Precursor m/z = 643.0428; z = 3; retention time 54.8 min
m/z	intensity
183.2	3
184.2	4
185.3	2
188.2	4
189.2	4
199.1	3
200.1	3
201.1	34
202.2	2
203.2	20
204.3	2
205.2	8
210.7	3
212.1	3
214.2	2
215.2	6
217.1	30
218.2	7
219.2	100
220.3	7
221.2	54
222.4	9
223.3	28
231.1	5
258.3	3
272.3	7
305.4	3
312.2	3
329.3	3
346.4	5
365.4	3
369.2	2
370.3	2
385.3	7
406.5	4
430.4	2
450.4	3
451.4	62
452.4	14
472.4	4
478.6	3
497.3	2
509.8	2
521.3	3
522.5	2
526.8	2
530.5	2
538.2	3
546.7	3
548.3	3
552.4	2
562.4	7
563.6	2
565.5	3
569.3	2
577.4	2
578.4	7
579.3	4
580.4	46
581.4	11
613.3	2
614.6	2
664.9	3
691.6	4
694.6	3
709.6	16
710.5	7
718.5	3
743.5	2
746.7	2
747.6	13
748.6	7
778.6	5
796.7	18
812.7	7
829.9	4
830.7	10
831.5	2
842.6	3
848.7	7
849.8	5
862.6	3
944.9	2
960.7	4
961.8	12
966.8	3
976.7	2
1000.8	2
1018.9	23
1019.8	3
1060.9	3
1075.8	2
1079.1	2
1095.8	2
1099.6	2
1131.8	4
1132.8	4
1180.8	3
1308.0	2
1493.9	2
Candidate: (+304.21)-TDLLTLGLSEEK(+304.21)
Conf.: very high
Formula: C71[13C]14H147N19[15N]2O28; Calculated monoisotopic mass: 1926.1135 Da; Matched intensity: 35%; Cleavages seen: 10 of 11; Order not shown by the fragments: none
Marked peaks:
451.4 → y1
580.4 → y2
709.6 → y3
796.7 → y4
966.8 → y6
1180.8 → y8
406.5 → b1
521.3 → b2
747.6 → b4
848.7 → b5
961.8 → b6
1018.9 → b7
1131.8 → b8
691.6 → y3-H2O
778.6 → y4-H2O
830.7 → b5-H2O
452.4 → y1 13C
581.4 → y2 13C
710.5 → y3 13C
748.6 → b4 13C
831.5 → b5-H2O 13C
1019.8 → b7 13C

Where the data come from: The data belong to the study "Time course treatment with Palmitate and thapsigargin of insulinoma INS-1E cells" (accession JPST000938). The origin of the sample is Rattus rattus. Recorded for this sample: material: INS-1E insulinoma cells; strain: INS-1E. Protease for the digest: trypsin. Acquired on LTQ Orbitrap Velos with CID. Fragment m/z values are accurate only to about 0.5.